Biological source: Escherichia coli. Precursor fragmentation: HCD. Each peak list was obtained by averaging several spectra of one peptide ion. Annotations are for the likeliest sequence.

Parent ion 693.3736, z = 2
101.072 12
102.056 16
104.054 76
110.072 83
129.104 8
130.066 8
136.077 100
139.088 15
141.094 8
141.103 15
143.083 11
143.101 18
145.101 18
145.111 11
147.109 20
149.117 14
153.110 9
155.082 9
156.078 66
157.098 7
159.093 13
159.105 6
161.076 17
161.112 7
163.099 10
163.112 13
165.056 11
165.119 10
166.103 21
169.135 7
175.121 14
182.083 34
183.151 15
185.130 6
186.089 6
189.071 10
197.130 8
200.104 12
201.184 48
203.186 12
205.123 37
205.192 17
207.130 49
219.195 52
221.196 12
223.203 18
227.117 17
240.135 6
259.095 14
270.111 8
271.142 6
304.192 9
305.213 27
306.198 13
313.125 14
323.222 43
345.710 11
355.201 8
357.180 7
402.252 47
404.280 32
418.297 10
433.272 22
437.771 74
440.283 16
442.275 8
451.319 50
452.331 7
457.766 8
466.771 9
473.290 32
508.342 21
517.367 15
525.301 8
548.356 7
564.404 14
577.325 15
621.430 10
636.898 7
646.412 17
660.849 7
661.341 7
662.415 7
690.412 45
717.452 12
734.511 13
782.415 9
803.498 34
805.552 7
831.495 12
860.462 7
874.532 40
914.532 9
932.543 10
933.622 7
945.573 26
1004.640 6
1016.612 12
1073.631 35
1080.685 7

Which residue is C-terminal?
Tyrosine (Y)

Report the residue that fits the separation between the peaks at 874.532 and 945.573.
The gap comes to 71.041. The residue that fits is alanine (A), residue mass 71.037.

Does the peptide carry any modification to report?
Yes, as follows: an iTRAQ 8-plex tag on the N-terminus.

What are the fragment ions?
y1 (182.08), y2 (313.13), b1 (433.27), b3 (577.33), b4 (690.41), b5 (803.50), b6 (874.53), b7 (945.57), b8 (1016.61), b9 (1073.63), a4 (662.42), int. AAG (200.10), int. AAAG (271.14), imm. Q (101.07), imm. M (104.05), imm. Y (136.08), intact tag (305.21)

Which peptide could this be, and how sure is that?
(itraq8)-QSGILAAAGMY
Posterior probability: 99%

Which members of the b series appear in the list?
b1, b3, b4, b5, b6, b7, b8 and b9.

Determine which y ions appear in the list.
y1 and y2.

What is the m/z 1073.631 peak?
The ion at m/z 1073.631 is b9, corresponding to the first 9 residues (QSGILAAAG), charge 1+.